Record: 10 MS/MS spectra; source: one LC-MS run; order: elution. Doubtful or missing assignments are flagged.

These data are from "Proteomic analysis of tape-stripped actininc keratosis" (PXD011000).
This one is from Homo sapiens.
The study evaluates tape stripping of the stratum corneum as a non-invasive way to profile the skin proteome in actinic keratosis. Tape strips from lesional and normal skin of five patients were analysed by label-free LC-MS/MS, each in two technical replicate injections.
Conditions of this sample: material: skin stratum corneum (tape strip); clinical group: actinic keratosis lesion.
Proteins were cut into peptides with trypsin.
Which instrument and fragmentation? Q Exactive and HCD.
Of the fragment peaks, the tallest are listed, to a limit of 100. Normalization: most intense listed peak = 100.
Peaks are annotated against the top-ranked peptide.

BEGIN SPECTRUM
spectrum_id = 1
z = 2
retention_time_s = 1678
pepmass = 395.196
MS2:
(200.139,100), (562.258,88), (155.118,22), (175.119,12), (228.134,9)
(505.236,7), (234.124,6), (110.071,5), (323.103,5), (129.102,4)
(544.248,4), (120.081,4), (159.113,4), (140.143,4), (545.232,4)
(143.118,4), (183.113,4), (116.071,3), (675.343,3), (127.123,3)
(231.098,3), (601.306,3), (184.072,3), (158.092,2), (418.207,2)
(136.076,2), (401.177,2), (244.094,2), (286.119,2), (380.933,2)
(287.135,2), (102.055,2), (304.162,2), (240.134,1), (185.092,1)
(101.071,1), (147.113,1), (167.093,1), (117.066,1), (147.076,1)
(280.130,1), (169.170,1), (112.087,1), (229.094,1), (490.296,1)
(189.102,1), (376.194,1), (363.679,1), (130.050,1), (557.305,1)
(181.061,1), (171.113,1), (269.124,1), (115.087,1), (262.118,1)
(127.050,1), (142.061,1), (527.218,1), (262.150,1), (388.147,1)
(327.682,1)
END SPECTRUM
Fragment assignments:
imm E	102.055
imm R-NH3	112.087
int(LG-CO)	143.118
y1-NH3+	158.092
int(LG)	171.113
y1+	175.119
a2+	200.139
b2+	228.134
int(NE)	244.094
y2-NH3+	287.135
y2+	304.162
int(GSNE)	388.147
y3-NH3+	401.177
y3+	418.207
y4+	505.236
y5-H2O+	544.248
y5-NH3+	545.232
y5+	562.258
y6+	675.343
Possible peptides:
#1 (+57.02)-GLGSNER [85%]

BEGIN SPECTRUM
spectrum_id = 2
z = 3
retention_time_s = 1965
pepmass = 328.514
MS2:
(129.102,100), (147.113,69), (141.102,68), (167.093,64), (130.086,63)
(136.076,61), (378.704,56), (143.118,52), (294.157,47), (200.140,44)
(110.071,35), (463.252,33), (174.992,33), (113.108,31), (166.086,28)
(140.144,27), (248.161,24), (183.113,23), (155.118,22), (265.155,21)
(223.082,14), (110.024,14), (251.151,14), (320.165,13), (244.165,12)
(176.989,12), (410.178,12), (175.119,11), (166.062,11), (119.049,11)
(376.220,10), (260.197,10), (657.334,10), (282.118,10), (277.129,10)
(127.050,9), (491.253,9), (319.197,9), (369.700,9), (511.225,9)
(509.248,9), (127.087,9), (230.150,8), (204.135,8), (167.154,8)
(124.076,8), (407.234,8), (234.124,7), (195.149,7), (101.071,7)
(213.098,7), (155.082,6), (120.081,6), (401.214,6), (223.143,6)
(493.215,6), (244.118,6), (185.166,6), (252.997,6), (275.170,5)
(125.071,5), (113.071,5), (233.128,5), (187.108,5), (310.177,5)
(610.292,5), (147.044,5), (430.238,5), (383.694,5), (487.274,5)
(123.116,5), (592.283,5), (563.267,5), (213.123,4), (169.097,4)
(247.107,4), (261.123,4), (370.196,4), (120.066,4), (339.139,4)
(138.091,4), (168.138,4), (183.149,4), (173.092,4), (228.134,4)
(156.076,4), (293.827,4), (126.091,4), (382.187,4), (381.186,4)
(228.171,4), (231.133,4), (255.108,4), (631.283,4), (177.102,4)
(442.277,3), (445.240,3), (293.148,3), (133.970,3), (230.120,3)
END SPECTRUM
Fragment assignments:
imm H	110.071
y1-H2O+	129.102
y1-NH3+	130.086
y1+	147.113
a2+	200.140
b2+	228.134
y2-H2O+	230.150
y2-NH3+	231.133
y2+	248.161
b3-NH3+	310.177
y3+	319.197
y6-H2O++	320.165
int(H(+57.02)SG)	339.139
y7-H2O++	369.700
y4+	376.220
y7++	378.704
int(VH(+57.02)S)	381.186
int(H(+57.02)SGA)	410.178
y5-H2O+	445.240
y5+	463.252
y6+	657.334
Possible peptides:
#1 NLVH(+57.02)SGATK [90%]

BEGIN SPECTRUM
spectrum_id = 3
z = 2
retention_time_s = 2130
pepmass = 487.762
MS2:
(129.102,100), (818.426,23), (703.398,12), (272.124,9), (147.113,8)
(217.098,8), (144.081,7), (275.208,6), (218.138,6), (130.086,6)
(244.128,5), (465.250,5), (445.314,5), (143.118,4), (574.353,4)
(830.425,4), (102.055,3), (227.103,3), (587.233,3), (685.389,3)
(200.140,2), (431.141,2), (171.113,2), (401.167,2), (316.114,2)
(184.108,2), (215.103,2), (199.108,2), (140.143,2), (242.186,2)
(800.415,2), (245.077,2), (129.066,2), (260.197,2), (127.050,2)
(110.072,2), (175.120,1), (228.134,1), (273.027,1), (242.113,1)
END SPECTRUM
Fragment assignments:
imm E	102.055
a1+	129.102
y1-NH3+	130.086
int(GL-CO)	143.118
y1+	147.113
int(GL)	171.113
int(LK)	242.186
a2+	244.128
int(DE)	245.077
b2+	272.124
y2+	275.208
int(EEG)	316.114
b3+	401.167
int(DEEG)	431.141
y4+	445.314
y5+	574.353
b5+	587.233
y6-H2O+	685.389
y6+	703.398
y7-H2O+	800.415
y7+	818.426
Possible peptides:
#1 (+57.02)-VDEEGLKK [90%]

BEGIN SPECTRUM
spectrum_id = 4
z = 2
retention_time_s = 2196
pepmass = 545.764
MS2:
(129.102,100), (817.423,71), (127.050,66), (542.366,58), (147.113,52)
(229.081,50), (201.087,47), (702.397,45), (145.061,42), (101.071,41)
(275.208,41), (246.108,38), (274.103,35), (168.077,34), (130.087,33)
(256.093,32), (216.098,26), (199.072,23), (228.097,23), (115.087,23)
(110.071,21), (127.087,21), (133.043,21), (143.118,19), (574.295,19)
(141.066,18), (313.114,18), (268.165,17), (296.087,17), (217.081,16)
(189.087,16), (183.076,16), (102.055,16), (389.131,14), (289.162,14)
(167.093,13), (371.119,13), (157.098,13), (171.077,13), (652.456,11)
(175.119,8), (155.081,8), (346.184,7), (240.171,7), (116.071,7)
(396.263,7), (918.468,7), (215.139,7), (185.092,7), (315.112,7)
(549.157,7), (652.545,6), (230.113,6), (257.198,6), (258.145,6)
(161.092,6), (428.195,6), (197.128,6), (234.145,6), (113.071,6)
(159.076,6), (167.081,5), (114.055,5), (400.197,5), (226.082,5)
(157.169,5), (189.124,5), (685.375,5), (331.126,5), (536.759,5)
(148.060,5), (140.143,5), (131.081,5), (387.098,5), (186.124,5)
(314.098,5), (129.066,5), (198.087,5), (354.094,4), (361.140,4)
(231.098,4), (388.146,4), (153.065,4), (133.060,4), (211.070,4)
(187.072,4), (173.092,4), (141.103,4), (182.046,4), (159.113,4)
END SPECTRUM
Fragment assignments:
y1-H2O+	129.102
y1-NH3+	130.087
imm C(cam)	133.043
a1+	145.061
y1+	147.113
a2+	246.108
b2-H2O+	256.093
y2-H2O+	257.198
int(PGI)	268.165
b2+	274.103
y2+	275.208
int(C(+57.02)PG)	315.112
b3-H2O+	371.119
b3+	389.131
int(PGIK)	396.263
int(C(+57.02)PGI)	428.195
p-H2O++	536.759
y5+	542.366
b4+	549.157
y6-NH3+	685.375
y6+	702.397
y7+	817.423
y8+	918.468
Possible peptides:
#1 (+57.02)-DTDC(+57.02)PGIKK [80%]
#2 D(+57.02)TDC(+57.02)PGIKK [10%]
The site of the modification is ambiguous.

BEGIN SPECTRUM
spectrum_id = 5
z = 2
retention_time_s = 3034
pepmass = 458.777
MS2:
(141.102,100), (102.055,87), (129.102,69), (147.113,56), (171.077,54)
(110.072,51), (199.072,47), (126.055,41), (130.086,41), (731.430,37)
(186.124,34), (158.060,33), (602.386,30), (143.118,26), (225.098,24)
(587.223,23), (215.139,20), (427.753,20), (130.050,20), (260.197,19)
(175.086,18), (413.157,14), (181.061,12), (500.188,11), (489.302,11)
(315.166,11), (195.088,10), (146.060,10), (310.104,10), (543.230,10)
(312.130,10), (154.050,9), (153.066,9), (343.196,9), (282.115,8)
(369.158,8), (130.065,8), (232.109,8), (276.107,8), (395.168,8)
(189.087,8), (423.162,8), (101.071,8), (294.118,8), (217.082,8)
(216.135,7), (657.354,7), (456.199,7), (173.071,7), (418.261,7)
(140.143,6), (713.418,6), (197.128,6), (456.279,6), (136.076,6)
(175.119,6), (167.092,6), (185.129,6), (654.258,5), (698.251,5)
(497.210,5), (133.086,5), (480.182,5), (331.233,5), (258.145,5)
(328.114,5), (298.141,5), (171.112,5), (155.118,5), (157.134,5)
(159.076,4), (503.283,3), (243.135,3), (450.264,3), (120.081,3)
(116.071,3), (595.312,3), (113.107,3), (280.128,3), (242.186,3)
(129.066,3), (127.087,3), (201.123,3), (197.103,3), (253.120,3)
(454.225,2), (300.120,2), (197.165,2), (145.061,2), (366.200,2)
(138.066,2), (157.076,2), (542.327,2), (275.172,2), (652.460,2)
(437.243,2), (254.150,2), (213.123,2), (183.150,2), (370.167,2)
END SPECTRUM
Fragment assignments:
imm E	102.055
y1-H2O+	129.102
y1-NH3+	130.086
y1+	147.113
b1+	186.124
y4-NH3++	201.123
y2-H2O+	242.186
y2+	260.197
b2-NH3+	298.141
b2+	315.166
y3+	331.233
int(LASA)	343.196
y4+	418.261
p-NH3++	450.264
y5+	489.302
y6+	602.386
b6+	657.354
y7-H2O+	713.418
y7+	731.430
Possible peptides:
#1 (+57.02)-KELASALK [85%]
#2 K(+57.02)ELASALK [5%]
The site of the modification is ambiguous.

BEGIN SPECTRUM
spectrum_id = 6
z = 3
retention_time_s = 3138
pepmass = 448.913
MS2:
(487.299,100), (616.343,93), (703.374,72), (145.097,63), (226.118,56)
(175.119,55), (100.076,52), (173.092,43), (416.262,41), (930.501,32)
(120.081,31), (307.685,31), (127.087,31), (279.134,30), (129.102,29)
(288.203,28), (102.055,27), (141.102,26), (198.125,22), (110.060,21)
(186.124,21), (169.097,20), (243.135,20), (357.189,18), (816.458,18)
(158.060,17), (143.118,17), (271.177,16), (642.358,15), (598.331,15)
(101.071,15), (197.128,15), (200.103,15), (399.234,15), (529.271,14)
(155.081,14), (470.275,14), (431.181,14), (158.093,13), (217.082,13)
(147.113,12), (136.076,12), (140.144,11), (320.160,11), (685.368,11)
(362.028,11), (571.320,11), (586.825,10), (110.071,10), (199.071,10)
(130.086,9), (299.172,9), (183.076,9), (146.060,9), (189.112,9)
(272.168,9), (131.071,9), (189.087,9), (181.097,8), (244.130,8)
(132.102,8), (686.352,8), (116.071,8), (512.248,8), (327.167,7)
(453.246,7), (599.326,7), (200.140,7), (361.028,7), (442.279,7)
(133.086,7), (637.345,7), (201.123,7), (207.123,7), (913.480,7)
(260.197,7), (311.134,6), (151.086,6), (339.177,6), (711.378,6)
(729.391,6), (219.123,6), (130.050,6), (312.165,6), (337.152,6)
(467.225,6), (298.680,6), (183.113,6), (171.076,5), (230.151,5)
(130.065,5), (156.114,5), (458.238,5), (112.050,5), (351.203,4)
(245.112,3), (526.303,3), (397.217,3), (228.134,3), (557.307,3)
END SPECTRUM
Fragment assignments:
imm Q	101.071
imm E	102.055
a2+	145.097
b2-H2O+	155.081
y1-NH3+	158.093
b2+	173.092
y1+	175.119
int(LS-H2O)	183.113
int(SE-CO)	189.087
int(SE-H2O)	199.071
int(AQ)	200.103
int(NL-CO)	200.140
int(LS)	201.123
int(SE)	217.082
int(NL)	228.134
y2-NH3+	271.177
y2+	288.203
int(GK(+57.02)N)	357.189
b4-H2O+	397.217
y3-NH3+	399.234
y3+	416.262
int(TGK(+57.02)N)	458.238
y4-NH3+	470.275
y4+	487.299
b5-NH3+	512.248
b5+	529.271
y10++	586.825
y5-H2O+	598.331
y5+	616.343
y11++	637.345
b6+	642.358
y6-H2O+	685.368
y6-NH3+	686.352
y6+	703.374
b7-H2O+	711.378
b7+	729.391
y7+	816.458
y8-NH3+	913.480
y8+	930.501
Possible peptides:
#1 ATGK(+57.02)NLSEAQLR [60%]
#2 (+57.02)-ATGKNLSEAQLR [15%]
The site of the modification is ambiguous.

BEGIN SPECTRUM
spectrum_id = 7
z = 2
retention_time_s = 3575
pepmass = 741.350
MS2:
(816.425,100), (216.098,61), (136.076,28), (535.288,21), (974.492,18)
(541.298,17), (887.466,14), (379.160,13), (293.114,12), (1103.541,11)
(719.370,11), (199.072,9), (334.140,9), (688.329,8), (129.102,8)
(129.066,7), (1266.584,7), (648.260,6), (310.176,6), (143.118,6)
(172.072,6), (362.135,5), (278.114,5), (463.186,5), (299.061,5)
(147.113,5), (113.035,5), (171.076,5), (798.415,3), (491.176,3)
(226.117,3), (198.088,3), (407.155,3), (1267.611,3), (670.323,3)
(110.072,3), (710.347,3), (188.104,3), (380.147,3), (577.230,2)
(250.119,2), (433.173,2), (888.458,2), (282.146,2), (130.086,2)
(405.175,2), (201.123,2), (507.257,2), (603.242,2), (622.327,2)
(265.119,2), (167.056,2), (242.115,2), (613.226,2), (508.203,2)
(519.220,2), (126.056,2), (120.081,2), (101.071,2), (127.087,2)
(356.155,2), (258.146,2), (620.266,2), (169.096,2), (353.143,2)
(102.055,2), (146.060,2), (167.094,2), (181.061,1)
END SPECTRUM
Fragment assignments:
imm Q	101.071
imm E	102.055
y1-H2O+	129.102
y1-NH3+	130.086
imm Y	136.076
y1+	147.113
int(AP)	169.096
a2+	188.104
b2-H2O+	198.088
b2-NH3+	199.072
b2+	216.098
int(PQ)	226.117
int(NY-CO)	250.119
int(YE-CO)	265.119
int(NY)	278.114
int(PPS)	282.146
int(YE)	293.114
y2+	310.176
b3-NH3+	362.135
b3+	379.160
int(YES)	380.147
int(NYE)	407.155
b4-NH3+	491.176
int(PPSPQ)	507.257
b4+	508.203
y4+	535.288
b5-H2O+	577.230
y5+	622.327
b6-H2O+	648.260
int(PPSPQY)	670.323
y6+	719.370
y7-H2O+	798.415
y7+	816.425
y8+	887.466
y9+	974.492
y10+	1103.541
y11+	1266.584
Possible peptides:
#1 TNYESAPPSPQYK [99%]

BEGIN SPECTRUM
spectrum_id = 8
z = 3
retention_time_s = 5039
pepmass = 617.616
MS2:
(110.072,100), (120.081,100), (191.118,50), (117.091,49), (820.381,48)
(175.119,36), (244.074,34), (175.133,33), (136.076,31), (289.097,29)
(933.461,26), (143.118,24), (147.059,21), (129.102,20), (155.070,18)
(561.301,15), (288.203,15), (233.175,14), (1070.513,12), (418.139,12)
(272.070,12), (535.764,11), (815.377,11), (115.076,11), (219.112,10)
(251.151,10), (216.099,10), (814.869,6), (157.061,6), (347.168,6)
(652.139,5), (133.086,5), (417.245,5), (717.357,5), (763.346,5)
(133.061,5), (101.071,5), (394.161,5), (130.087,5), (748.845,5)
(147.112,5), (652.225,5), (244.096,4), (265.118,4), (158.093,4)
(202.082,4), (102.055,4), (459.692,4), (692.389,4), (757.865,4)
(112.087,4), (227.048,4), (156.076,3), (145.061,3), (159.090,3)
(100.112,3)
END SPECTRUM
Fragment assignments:
imm E	102.055
imm H	110.072
imm R-NH3	112.087
imm Y	136.076
int(GS)	145.061
a1+	147.059
y1-NH3+	158.093
y1+	175.119
int(HL)	251.151
int(YT)	265.118
b2-NH3+	272.070
b2+	289.097
y3+	347.168
int(EYT)	394.161
b3+	418.139
b7++	459.692
y10++	535.764
y5+	561.301
y13++	717.357
y7+	763.346
y8+	820.381
y9+	933.461
y10+	1070.513
Possible peptides:
#1 (+43.01)-MNEYTVHLGSDTLGDR [75%]

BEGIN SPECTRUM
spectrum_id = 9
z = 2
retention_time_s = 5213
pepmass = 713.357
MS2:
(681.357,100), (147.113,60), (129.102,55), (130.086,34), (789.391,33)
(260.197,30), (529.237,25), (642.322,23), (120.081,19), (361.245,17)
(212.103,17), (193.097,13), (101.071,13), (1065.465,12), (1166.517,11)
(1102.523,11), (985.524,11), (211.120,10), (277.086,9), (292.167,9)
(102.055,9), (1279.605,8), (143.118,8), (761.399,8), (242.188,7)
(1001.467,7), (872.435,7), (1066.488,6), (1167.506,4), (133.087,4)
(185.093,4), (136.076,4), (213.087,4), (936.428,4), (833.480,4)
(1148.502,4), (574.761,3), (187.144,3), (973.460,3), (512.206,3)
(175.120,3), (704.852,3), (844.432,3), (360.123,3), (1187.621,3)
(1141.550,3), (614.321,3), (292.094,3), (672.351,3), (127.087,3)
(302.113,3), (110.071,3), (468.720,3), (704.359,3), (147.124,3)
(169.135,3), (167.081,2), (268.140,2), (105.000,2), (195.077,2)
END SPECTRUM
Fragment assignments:
a1+	101.071
imm E	102.055
imm F	120.081
y1-H2O+	129.102
y1-NH3+	130.086
y1+	147.113
y2-H2O+	242.188
y2+	260.197
b2-NH3+	268.140
int(M(+15.99)E)	277.086
y3+	361.245
b7++	468.720
b4-NH3+	512.206
b4+	529.237
b9-H2O++	574.761
b5+	642.322
p-CH4SO++	681.357
p-H2O++	704.359
p-NH3++	704.852
a6+	761.399
b6+	789.391
y7-CH4SO+	833.480
b7+	936.428
b8-CH4SO+	1001.467
b8+	1065.465
b9-CH4SO+	1102.523
y9+	1141.550
b9-H2O+	1148.502
b9+	1166.517
b10+	1279.605
Possible peptides:
#1 (+57.02)-AREDIFM(+15.99)ETLK [70%]

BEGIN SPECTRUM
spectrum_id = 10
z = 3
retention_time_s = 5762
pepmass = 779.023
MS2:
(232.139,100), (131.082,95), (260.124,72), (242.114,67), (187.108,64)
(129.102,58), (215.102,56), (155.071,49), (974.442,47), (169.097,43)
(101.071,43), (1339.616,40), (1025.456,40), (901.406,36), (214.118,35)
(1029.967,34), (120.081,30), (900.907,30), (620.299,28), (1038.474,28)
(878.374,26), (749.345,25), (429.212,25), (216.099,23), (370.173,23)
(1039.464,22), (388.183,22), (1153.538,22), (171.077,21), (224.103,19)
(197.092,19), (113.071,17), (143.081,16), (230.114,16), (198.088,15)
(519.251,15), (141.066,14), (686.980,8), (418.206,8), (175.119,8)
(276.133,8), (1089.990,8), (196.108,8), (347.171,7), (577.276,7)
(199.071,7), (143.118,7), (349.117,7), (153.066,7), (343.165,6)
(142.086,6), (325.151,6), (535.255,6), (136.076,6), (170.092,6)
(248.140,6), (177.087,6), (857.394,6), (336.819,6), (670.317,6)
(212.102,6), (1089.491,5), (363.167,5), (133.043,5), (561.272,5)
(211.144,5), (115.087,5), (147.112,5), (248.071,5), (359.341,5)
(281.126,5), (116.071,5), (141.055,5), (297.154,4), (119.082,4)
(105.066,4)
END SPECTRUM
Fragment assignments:
imm Q	101.071
imm F	120.081
a1+	131.082
imm C(cam)	133.043
y1+	175.119
int(TQ-H2O)	212.102
int(TQ)	230.114
y2+	232.139
b2-H2O+	242.114
int(SC(+57.02))	248.071
int(QF-CO)	248.140
b2+	260.124
int(QF)	276.133
y3+	347.171
int(SC(+57.02)T)	349.117
int(QFS)	363.167
b3-H2O+	370.173
b3+	388.183
y4+	418.206
y5+	519.251
b4+	535.255
y10++	577.276
y6+	620.299
y12++	670.317
y7+	749.345
y15++	857.394
y8+	878.374
y16++	900.907
y16++ 13C	901.406
y17++	974.442
y9+	1025.456
y18-NH3++	1029.967
y18++	1038.474
y10+	1153.538
y12+	1339.616
Possible peptides:
#1 (+57.02)-TTQFSC(+57.02)TLGEKFEETTADGR [75%]